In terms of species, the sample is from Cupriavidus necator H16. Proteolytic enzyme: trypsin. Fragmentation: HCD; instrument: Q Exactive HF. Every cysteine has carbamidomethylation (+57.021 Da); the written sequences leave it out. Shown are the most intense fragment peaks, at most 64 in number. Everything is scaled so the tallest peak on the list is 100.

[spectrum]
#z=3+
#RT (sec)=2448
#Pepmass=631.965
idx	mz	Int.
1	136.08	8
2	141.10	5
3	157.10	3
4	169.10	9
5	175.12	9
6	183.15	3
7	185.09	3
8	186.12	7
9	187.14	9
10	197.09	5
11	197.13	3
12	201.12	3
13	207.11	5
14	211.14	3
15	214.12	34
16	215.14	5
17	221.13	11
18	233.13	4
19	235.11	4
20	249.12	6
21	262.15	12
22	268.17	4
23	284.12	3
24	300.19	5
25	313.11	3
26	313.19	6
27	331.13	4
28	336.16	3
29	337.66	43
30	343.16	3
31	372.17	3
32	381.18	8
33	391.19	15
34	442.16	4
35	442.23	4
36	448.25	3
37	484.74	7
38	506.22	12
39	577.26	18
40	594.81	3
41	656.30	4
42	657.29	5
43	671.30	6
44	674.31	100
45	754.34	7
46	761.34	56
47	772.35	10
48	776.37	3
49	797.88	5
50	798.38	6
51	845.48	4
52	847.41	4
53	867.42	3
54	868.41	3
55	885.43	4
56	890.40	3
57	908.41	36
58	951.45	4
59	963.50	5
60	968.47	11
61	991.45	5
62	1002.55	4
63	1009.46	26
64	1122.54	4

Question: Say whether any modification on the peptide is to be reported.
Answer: No reportable modification.

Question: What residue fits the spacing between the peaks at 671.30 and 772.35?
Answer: Subtraction gives 101.05, which matches the residue mass of threonine (T) (101.05).

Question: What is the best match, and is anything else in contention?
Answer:
1. VNVENDTLTFSPADESR (0.99)

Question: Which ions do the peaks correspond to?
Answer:
y1 175.12
y2 262.15
y3 391.19
y4 506.22
y5 577.26
y6 674.31
y6^2 337.66
y7 761.34
y7^2 381.18
y8 908.41
y9 1009.46
y10 1122.54
b2 214.12
b3 313.19
b4 442.23
b6 671.30
b7 772.35
b8 885.43
y6-H2O 656.30
y6-NH3 657.29
y7-H2O^2 372.17
y8-H2O 890.40
y9-H2O 991.45
b2-NH3 197.09
b7-H2O 754.34
b8-H2O 867.42
b8-NH3 868.41
b9-H2O 968.47
a2 186.12
internal PA-CO 141.10
internal SP-CO 157.10
internal PA 169.10
internal SP 185.09
internal TL-CO 187.14
internal TL-H2O 197.13
internal FS-CO 207.11
internal TL 215.14
internal TF-CO 221.13
internal FS 235.11
internal TF 249.12
internal PAD 284.12
internal NDT-H2O 313.11
internal NDT 331.13
internal TFS 336.16
internal NVE 343.16

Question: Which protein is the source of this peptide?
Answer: Large ribosomal subunit protein uL6 (rplF, Q0K634), residues 43 to 59.

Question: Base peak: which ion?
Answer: m/z 674.31 is identified as y6, representing the last 6 residues (PADESR), charge 1+.

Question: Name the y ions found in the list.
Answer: y1, y2, y3, y4, y5, y6, y7, y8, y9 and y10.

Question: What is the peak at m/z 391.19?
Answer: The ion y3 gives the peak at m/z 391.19; it corresponds to the last 3 residues (ESR), charge 1+.